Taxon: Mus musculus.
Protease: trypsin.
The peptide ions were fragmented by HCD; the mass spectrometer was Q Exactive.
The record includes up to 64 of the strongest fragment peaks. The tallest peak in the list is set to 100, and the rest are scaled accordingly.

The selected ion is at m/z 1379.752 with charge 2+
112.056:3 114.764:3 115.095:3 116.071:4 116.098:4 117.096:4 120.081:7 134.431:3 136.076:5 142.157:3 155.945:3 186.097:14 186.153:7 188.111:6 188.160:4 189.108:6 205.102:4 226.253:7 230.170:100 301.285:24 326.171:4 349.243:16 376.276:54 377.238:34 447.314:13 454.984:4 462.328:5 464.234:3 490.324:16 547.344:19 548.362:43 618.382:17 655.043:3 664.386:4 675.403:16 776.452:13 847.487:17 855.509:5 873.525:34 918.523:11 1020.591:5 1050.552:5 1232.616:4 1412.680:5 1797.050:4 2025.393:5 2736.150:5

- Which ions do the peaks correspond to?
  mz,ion
376.28,y1
447.31,y2
548.36,y3
873.53,y6
1020.59,y7
377.24,b1
490.32,b2
547.34,b3
618.38,b4
675.40,b5
776.45,b6
847.49,b7
918.52,b8
855.51,y6-H2O
349.24,a1
462.33,a2
326.17,internal-PLD
120.08,F immonium
230.17,cleaved tag

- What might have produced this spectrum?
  {"[+229.1629]-FLGAGTAAC[+57.0215]FADLLTFPLDTAK[+229.1629]": "firm, 99%"}

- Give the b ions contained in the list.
  b1, b2, b3, b4, b5, b6, b7 and b8.